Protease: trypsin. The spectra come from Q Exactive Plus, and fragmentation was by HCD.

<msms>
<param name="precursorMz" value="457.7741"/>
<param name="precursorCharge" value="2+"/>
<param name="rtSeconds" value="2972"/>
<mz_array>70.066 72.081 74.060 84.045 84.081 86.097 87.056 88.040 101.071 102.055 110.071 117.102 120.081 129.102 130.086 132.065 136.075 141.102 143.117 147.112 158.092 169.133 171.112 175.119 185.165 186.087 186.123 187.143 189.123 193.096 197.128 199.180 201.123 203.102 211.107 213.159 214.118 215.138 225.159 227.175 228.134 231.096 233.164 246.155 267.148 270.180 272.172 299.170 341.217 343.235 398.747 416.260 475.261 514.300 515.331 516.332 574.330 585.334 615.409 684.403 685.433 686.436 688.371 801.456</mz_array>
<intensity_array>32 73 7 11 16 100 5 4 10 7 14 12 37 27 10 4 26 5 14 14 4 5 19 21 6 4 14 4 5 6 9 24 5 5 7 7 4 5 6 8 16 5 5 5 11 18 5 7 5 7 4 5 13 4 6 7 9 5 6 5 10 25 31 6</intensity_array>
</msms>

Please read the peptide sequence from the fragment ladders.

Precursor m/z 457.7741, charge 2+, neutral mass 913.534 Da.

The y ions, taken from the C-terminus, build up from water plus a proton (19.018):
y1 175.119: +156.101 = R
y2 246.155: +71.036 = A
y4 475.261: +229.106 = a gap that may be Q + T (this step gives no order)
y5 574.330: +99.069 = V
y6 688.371: +114.041 = N
y7 801.456: +113.085 = L/I
From the last y ion to the intact peptide (MH+): 113.08 = L/I

Beginning at a proton (1.007), read the b ions from the N-terminus:
b2 227.175: +226.168 = maybe L/I + L/I
b3 341.217: +114.042 = N

That gives LLNV[229.106 Da]AR; these steps do not settle the rest. Mass does not tell L from I, so L stands for either.

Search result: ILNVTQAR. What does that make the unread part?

229.106 = TQ (calculated 229.106)
Calculated mass 913.535 Da; observed 913.534 Da.

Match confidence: almost certain
Annotation: 175.119: y1+ | 246.155: y2+ | 475.261: y4+ | 574.330: y5+ | 688.371: y6+ | 801.456: y7+ | 227.175: b2+ | 341.217: b3+ | 158.092: y1-NH3+ | 199.180: a2+ | 72.081: imm V | 74.060: imm T | 84.045: imm Q-NH3 | 86.097: imm L/I | 87.056: imm N | 101.071: imm Q